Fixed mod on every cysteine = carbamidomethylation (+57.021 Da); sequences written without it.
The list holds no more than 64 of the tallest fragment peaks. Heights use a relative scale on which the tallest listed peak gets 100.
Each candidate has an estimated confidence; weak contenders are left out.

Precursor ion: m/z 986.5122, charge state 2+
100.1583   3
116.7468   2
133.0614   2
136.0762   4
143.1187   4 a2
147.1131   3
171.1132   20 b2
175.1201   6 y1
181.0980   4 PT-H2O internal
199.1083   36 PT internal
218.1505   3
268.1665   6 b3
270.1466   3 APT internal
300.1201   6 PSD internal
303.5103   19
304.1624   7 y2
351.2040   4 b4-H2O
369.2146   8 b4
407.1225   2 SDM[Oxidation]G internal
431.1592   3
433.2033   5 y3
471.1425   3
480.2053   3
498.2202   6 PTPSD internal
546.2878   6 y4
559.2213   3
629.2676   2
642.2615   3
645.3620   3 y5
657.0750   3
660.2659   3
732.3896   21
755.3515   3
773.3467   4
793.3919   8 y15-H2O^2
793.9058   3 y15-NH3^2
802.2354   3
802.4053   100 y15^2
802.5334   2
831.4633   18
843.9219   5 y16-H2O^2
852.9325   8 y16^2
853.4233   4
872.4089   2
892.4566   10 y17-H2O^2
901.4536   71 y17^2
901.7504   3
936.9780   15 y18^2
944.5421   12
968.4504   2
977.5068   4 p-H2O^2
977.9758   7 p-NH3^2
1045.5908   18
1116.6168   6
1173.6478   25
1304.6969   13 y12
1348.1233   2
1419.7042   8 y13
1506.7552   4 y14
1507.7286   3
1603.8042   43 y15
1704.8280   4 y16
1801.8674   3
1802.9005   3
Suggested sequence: VAPTPSDM[Oxidation]GATLVAVLEER
Confidence in the match: 99%
Theoretical neutral mass: 1970.9983 Da
Mass error: +5.9 ppm
Explained intensity: 69%
Backbone bonds with an ion: 12 of 18
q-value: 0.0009
Protein: Succinate--CoA ligase [ADP-forming] subunit alpha (sucD, A0ABT6THC8)
Location: 282-300
Observed mass: 1971.010 Da
Order not fixed by the main ion series: M8-A14

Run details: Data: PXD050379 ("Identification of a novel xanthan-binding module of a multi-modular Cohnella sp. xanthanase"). organism=Cohnella sp. Sample conditions: strain: 56 VKM B-36720; genome: JAZDQE000000000; material: culture supernatant (secretome); extract: in-gel tryptic digest. Protein digestion was performed with trypsin. The peptide ions were fragmented by HCD; the mass spectrometer was Q Exactive HF.